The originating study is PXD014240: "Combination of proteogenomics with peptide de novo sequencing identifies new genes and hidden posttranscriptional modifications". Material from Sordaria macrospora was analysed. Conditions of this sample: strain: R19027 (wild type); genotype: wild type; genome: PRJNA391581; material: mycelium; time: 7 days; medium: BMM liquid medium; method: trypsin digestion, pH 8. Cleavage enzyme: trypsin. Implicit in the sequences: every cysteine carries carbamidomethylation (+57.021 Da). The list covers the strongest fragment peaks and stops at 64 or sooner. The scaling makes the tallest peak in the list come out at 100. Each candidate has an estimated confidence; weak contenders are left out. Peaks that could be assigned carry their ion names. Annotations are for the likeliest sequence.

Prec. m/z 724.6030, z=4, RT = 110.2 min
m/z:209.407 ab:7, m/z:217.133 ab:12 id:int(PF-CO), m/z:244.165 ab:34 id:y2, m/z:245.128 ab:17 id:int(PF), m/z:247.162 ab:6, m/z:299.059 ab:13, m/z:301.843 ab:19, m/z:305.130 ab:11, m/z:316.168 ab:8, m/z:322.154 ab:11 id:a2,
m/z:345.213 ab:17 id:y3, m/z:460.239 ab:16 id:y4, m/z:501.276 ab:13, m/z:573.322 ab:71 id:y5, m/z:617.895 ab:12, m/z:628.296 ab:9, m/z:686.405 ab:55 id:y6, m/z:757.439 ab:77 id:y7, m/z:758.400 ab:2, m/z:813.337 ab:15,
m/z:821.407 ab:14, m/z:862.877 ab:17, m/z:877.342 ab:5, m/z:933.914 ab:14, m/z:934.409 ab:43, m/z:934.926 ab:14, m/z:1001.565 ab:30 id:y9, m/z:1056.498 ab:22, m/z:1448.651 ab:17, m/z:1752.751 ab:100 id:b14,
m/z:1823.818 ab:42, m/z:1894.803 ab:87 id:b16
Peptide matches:
#1 WYETVYNQPIYSAVAAPFALLDTPK plus a calcium ion in place of two protons (+37.947 Da), site not determined (40%)
Neutral mass: 2894.383 Da